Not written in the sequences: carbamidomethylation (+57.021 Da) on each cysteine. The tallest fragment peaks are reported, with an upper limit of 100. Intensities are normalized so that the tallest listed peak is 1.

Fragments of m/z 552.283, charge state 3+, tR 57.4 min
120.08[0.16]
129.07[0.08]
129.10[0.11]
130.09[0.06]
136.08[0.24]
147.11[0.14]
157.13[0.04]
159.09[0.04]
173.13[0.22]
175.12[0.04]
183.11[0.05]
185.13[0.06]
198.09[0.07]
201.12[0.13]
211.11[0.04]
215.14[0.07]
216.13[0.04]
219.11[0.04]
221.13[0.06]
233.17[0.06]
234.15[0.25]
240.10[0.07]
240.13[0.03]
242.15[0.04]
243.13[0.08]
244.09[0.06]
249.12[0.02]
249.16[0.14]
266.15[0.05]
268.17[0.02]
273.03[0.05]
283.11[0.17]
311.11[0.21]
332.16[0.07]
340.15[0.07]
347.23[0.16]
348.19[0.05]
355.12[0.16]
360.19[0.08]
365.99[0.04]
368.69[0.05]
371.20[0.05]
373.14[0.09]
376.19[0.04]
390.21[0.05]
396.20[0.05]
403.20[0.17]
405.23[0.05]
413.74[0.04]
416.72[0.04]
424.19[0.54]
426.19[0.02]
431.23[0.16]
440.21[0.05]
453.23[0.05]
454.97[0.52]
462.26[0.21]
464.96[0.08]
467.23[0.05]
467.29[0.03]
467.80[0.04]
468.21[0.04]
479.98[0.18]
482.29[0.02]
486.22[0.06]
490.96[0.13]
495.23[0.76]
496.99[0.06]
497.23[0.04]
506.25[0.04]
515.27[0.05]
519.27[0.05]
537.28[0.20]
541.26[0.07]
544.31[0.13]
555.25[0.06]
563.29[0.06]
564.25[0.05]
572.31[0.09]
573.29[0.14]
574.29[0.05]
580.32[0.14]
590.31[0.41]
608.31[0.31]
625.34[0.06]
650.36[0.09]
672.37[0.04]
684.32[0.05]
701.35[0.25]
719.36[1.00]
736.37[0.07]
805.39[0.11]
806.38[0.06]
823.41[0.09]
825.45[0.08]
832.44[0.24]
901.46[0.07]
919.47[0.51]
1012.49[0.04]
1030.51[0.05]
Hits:
  M[Oxidation]YLALQSLEQDLSK	secure, 99%
Modified residues: oxidation on M1
Matched intensity: 68%
Bond coverage: 12 of 13
Source protein: Mediator of RNA polymerase II transcription subunit 1 (MED1, Q15648)
Order not shown by the fragments: M1-Y2
Interpreted peaks:
- 129.10: y(1)-H2O
- 130.09: y(1)-NH3
- 136.08: immonium Y
- 147.11: y(1)
- 157.13: int LA-CO
- 173.13: int SL-CO
- 183.11: int SL-H2O
- 185.13: int LA
- 201.12: int SL
- 215.14: int LE-CO
- 216.13: y(2)-H2O
- 234.15: y(2)
- 242.15: int LQ
- 243.13: int LE
- 244.09: int QD
- 283.11: a(2)
- 311.11: b(2)
- 347.23: y(3)
- 348.19: int YLA
- 355.12: int EQD-H2O
- 360.19: b(3)-CH4SO
- 373.14: int EQD
- 396.20: a(3)
- 416.72: y(7)++
- 424.19: b(3)
- 431.23: b(4)-CH4SO
- 462.26: y(4)
- 467.23: a(4)
- 486.22: int LEQD
- 495.23: b(4)
- 515.27: y(9)-H2O++
- 544.31: b(5)-CH4SO
- 572.31: y(5)-H2O
- 573.29: y(5)-NH3
- 580.32: a(5)
- 590.31: y(5)
- 608.31: b(5)
- 672.37: b(6)-CH4SO
- 701.35: y(6)-H2O
- 719.36: y(6)
- 736.37: b(6)
- 805.39: b(7)-H2O
- 806.38: b(7)-NH3
- 823.41: b(7)
- 832.44: y(7)
- 901.46: y(8)-H2O
- 919.47: y(8)
- 1030.51: y(9)-NH3

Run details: The sample was sourced from Homo sapiens. The enzyme used for digestion was trypsin. Ions fragmented via HCD.